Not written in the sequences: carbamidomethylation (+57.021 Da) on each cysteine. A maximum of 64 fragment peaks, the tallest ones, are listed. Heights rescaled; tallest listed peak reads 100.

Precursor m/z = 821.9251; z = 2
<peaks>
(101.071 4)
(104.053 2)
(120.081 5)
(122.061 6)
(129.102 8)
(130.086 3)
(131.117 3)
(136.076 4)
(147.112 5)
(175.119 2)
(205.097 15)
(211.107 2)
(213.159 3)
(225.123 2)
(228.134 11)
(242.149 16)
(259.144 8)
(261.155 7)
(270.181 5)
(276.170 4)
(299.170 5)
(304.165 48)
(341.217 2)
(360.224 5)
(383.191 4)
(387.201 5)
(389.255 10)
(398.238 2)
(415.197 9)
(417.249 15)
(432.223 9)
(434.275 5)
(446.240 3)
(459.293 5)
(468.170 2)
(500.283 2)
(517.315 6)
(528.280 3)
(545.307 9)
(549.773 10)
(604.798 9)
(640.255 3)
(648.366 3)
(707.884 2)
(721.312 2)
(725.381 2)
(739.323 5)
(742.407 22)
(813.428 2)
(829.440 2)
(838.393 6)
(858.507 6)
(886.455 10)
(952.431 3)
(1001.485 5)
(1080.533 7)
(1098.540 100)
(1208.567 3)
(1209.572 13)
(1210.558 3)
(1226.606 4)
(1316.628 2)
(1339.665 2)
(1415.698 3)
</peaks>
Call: FGVLQPDGSPGEVVNK, probability 0.99
PTMs: none; Chemical formula: C73H115N19O24; Monoisotopic mass: 1641.8362 Da; Precursor error: -0.4 ppm; Intensity explained: 74%; Bond coverage: 12 of 15; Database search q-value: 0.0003
Interpreted peaks: 147.112 (y1) | 261.155 (y2) | 360.224 (y3) | 459.293 (y4) | 742.407 (y7) | 829.440 (y8) | 886.455 (y9) | 1001.485 (y10) | 1098.540 (y11) | 549.773 (y11++) | 1226.606 (y12) | 205.097 (b2) | 304.165 (b3) | 417.249 (b4) | 545.307 (b5) | 129.102 (y1-H2O) | 130.086 (y1-NH3) | 725.381 (y7-NH3) | 1080.533 (y11-H2O) | 1209.572 (y12-NH3) | 604.798 (y12-H2O++) | 528.280 (b5-NH3) | 276.170 (a3) | 389.255 (a4) | 517.315 (a5) | 213.159 (internal-VL) | 242.149 (internal-LQ) | 270.181 (internal-GVL) | 341.217 (internal-VLQ) | 383.191 (internal-PGEV) | 398.238 (internal-GVLQ) | 101.071 (immonium Q) | 120.081 (immonium F)

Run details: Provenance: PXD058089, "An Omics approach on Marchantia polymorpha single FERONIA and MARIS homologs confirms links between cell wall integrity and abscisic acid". Organism of origin: Marchantia polymorpha. The sample: run type: fraction series; material: thallus with rhizoids; pooled conditions: Tak-1, Tak-2, Mpfer-1, Mpmri-1; extract: strong cation exchange fractionation; fraction: SCX fraction 5. Digested with trypsin. Mass spectrometer Q Exactive Plus, fragmentation HCD.